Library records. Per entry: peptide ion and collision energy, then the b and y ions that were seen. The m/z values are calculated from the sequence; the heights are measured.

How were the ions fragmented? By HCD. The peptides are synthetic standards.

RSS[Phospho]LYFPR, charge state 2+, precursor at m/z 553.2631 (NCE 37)
175.119 100 y1
244.140 36 b2
272.172 95 y2
419.240 48 y3
524.223 3 b4
582.303 60 y4
687.286 19 b5
695.388 71 y5

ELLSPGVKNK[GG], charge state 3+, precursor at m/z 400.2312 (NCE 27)
243.134 5 b2
261.156 4 y1
301.685 2 y4++
330.195 1 y5++
356.218 4 b3
375.199 4 y2
378.722 100 y6++
422.238 23 y7++
469.769 1 b9++
503.294 8 y3
602.362 11 y4
659.383 21 y5
756.436 14 y6
843.468 2 y7

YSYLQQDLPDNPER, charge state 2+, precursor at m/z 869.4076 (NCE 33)
175.119 17 y1
251.103 25 b2
304.162 2 y2
401.214 29 y3
414.166 23 b3
515.257 64 y4
527.250 7 b4
630.284 6 y5
655.309 4 b5
727.337 100 y6
783.367 2 b6
840.421 51 y7
898.394 3 b7
955.448 33 y8
1083.506 35 y9
1211.565 28 y10
1324.649 11 y11
1487.713 2 y12

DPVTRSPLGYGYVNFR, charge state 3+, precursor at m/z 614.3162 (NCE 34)
175.119 25 y1
213.087 18 b2
285.156 2 b5++
312.155 8 b3
322.187 10 y2
328.672 6 b6++
349.685 2 y5++
377.198 10 b7++
436.230 35 y3
462.251 5 b9++
535.299 54 y4
569.304 6 b5
572.293 2 b11++
656.336 17 b6
698.362 28 y5
755.383 100 y6
765.397 72 y13++
814.931 52 y14++
863.457 5 y15++
866.473 8 b8
918.447 16 y7
923.495 32 b9
975.468 49 y8
1086.558 2 b10
1088.552 7 y9
1143.579 8 b11
1185.605 5 y10
1272.637 3 y11

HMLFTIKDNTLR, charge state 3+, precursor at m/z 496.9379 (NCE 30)
175.119 13 y1
269.107 39 b2
288.203 4 y2
373.711 28 y6++
382.191 13 b3
389.251 5 y3
430.253 6 y7++
480.777 10 y8++
493.760 7 b8++
503.294 33 y4
529.259 20 b4
554.311 17 y9++
601.305 5 b10++
610.854 27 y10++
618.321 100 y5
630.307 26 b5
676.374 29 y11++
743.391 10 b6
746.416 65 y6
859.500 12 y7
960.547 12 y8
1107.616 4 y9

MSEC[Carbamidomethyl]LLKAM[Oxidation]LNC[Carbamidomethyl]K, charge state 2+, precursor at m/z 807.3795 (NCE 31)
147.113 28 y1
219.080 16 b2
307.143 78 y2
421.186 41 y3
508.153 24 b4
534.270 26 y4
621.237 26 b5
633.822 23 y10++
681.306 20 y5
734.321 22 b6
741.859 57 y12++
752.343 78 y6
880.438 86 y7
933.453 29 b8
993.522 100 y8
1106.606 30 y9
1266.637 17 y10
1307.616 17 b11

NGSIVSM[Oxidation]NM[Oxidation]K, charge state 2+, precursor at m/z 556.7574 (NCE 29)
147.113 16 y1
172.072 37 b2
259.104 30 b3
294.148 3 y2
371.167 4 y6++
372.188 6 b4
408.191 9 y3
555.227 10 y4
642.259 94 y5
741.327 100 y6
854.411 53 y7
941.443 16 y8

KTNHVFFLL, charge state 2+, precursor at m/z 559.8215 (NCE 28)
132.102 19 y1
245.186 41 y2
290.664 3 b5++
344.193 1 b3
364.198 25 b6++
392.254 5 y3
437.732 100 b7++
445.250 1 y7++
481.252 9 b4
494.274 91 b8++
539.323 2 y4
580.320 21 b5
727.389 33 b6
874.457 80 b7
889.493 2 y7
987.541 27 b8
990.541 2 y8

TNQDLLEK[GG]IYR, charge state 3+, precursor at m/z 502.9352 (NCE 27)
175.119 29 y1
216.098 51 b2
338.182 95 y2
344.156 8 b3
347.206 46 y4++
411.727 29 y5++
451.266 100 y3
459.183 29 b4
468.269 51 y6++
524.811 19 y7++
528.770 4 b8++
572.267 38 b5
582.325 16 y8++
646.354 43 y9++
666.843 5 b10++
685.352 15 b6
693.404 75 y4
703.375 31 y10++
814.394 8 b7
822.447 99 y5
935.531 26 y6
1048.615 10 y7
1056.532 4 b8
1163.642 14 y8